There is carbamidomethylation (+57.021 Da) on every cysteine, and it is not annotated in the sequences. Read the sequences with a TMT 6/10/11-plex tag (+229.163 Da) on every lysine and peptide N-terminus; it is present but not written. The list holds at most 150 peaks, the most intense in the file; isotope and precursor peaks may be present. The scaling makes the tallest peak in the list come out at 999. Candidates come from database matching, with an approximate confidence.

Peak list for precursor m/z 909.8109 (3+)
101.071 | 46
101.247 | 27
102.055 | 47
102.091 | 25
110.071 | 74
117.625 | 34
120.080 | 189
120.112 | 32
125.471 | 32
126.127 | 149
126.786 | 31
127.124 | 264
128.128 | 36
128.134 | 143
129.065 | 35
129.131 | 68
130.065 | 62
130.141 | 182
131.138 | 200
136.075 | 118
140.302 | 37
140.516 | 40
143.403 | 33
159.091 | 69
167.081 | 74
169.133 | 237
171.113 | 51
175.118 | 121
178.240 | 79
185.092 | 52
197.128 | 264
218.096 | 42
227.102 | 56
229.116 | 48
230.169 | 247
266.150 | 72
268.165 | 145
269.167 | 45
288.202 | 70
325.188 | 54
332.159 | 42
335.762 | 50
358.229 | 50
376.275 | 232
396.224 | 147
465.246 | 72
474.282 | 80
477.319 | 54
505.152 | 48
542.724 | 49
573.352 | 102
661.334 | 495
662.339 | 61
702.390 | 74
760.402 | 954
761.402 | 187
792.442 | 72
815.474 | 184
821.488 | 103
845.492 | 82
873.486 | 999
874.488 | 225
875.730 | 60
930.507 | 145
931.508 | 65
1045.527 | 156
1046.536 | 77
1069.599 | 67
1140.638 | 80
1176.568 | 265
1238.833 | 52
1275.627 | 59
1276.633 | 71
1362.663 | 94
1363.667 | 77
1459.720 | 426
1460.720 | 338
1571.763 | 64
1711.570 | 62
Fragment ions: 175.118 -> y1, 288.202 -> y2, 474.282 -> y3, 573.352 -> y4, 702.390 -> y5, 815.474 -> y6, 930.507 -> y7, 1045.527 -> y8, 1176.568 -> y9, 1275.627 -> y10, 1362.663 -> y11, 1459.720 -> y12, 358.229 -> b1, 661.334 -> b4, 760.402 -> b5, 873.486 -> b6, 1069.599 -> b8, 1140.638 -> b9, 845.492 -> a6, 167.081 -> int(PS-H2O), 169.133 -> int(PV-CO), 171.113 -> int(VA), 185.092 -> int(PS), 197.128 -> int(PV), 229.116 -> int(EV), 268.165 -> int(PVA), 396.224 -> int(PVAQ), 101.071 -> imm. Q, 102.055 -> imm. E, 159.091 -> imm. W, 230.169 -> intact tag, 126.127 -> tag reporter, 127.124 -> tag reporter, 128.128 -> tag reporter, 128.134 -> tag reporter, 129.131 -> tag reporter, 130.141 -> tag reporter, 131.138 -> tag reporter, 269.167 -> int(PVA) M+1, 662.339 -> b4 M+1, 761.402 -> b5 M+1, 874.488 -> b6 M+1, 931.508 -> y7 M+1, 1046.536 -> y8 M+1, 1276.633 -> y10 M+1, 1363.667 -> y11 M+1, 1460.720 -> y12 M+1
Assignment: QSSEVIPVAQPSVMDDIEVWLR
Reliability: very strong
Modifications: only the fixed ones; Molecular formula: C118[13C]4H196N29[15N]O38S; Precursor mass error: -1.6 ppm; Explained intensity: 80%; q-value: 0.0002; Neutral mass: 2726.411 Da

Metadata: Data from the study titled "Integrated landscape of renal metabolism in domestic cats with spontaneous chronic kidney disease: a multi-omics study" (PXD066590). Sample source (organism): Felis catus. Sample conditions: material: kidney cortex. For digestion, trypsin was used. Mass spectrometer: Orbitrap Fusion Lumos.